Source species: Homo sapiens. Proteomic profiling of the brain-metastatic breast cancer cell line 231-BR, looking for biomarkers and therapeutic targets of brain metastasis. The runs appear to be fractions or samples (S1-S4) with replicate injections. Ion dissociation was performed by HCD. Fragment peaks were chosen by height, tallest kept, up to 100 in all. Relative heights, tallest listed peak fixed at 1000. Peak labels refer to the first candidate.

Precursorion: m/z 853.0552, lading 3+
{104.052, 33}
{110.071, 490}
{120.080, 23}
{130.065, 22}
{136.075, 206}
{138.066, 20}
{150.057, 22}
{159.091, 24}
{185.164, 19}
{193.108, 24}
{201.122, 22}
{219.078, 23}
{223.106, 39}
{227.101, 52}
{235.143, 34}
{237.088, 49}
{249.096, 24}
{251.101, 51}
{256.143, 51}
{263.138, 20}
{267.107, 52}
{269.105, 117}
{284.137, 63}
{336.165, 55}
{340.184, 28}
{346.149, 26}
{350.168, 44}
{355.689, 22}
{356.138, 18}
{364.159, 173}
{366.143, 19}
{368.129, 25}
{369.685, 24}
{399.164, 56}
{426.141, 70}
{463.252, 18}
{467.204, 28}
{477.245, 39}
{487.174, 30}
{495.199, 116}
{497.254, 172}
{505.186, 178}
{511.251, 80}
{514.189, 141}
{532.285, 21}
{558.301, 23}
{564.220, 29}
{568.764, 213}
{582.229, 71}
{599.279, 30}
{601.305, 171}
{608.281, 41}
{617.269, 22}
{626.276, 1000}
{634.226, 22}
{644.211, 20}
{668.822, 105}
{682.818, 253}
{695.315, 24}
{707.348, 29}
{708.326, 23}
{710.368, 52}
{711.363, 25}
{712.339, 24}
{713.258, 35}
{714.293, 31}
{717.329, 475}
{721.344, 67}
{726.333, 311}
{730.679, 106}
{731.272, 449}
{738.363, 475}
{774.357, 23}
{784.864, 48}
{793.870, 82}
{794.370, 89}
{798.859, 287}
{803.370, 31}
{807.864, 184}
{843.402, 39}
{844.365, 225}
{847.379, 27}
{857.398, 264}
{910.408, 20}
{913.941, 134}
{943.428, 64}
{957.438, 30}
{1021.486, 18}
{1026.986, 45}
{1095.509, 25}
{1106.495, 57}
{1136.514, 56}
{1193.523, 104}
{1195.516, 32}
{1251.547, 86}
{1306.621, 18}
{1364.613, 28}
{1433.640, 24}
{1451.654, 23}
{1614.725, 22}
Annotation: 150.06 y1, 237.09 y2, 368.13 y3, 505.19 y4, 634.23 y5, 731.27 y6, 366.14 y6 2+, 844.37 y7, 943.43 y8, 1106.50 y9, 1193.52 y10, 601.31 b5, 738.36 b6, 369.69 b6 2+, 1021.49 b8, 511.25 b8 2+, 1136.51 b9, 568.76 b9 2+, 1251.55 b10, 626.28 b10 2+, 682.82 b11 2+, 1451.65 b12, 726.33 b12 2+, 1614.73 b13, 807.86 b13 2+, 857.40 b14 2+, 913.94 b15 2+, 1026.99 b17 2+, 1095.51 b18 2+, 219.08 y2-H2O, 487.17 y4-H2O, 721.34 b6-NH3, 617.27 b10-H2O 2+, 1433.64 b12-H2O, 717.33 b12-H2O 2+, 798.86 b13-H2O 2+, 710.37 a6, 847.38 parent-NH3 3+, 201.12 int(IS), 223.11 int(SY-CO), 227.10 int(PE), 235.14 int(YV-CO), 249.10 int(EH-H2O), 251.10 int(SY), 256.14 int(PW-CO), 263.14 int(YV), 267.11 int(EH), 269.11 int(HM), 284.14 int(PW), 340.18 int(LPE), 346.15 int(PEH-H2O), 350.17 int(SYV), 356.14 int(HMS), 364.16 int(PEH), 399.16 int(PWD), 463.25 int(ISYV), 477.25 int(LPEH), 495.20 int(PEHM), 514.19 int(PWDD), 582.23 int(PEHMS), 104.05 immonium M, 110.07 immonium H, 136.08 immonium Y, 159.09 immonium W
Call: (-17.03)-QGLYRHPWDDISYVLPEHMSM (99%)
Formula: C116H165N29O33S2
Calculated monoisotopic mass: 2556.1566 Da
Error: -5.0 ppm
Explained intensity: 84%
Bond coverage: 15 of 20